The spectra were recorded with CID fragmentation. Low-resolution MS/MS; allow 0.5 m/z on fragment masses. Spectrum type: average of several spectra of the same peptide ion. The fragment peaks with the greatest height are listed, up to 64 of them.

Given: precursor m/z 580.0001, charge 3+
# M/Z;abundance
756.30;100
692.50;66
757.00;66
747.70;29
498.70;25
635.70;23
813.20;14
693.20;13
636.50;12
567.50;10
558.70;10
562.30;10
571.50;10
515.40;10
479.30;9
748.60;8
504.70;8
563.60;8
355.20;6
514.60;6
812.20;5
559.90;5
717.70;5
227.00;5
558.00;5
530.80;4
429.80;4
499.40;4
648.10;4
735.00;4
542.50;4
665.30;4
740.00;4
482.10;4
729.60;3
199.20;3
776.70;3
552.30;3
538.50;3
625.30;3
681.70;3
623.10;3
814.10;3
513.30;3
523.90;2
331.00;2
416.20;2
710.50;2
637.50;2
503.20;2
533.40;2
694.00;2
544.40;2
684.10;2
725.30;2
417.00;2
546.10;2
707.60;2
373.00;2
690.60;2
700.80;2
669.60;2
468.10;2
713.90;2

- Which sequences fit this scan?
  ILQIELAVLPDSDRR
Conf.: almost certain

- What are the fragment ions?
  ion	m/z
y13(2+)	756.30
y12(2+)	692.50
y11(2+)	635.70
y14(2+)	813.20
y10-18(2+)	562.30
y10(2+)	571.50
y8(2+)	479.30
y13(3+)	504.70
b3	355.20
y7(2+)	429.80
a2	199.20
b6	710.50
y4	533.40

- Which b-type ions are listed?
  b3 and b6.

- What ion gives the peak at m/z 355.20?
  The peak at m/z 355.20 is the ion b3, which here means the first 3 residues (ILQ), charge 1+.

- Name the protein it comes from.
  Ribosomal RNA large subunit methyltransferase J (rlmJ, P37634), residues 219 to 233.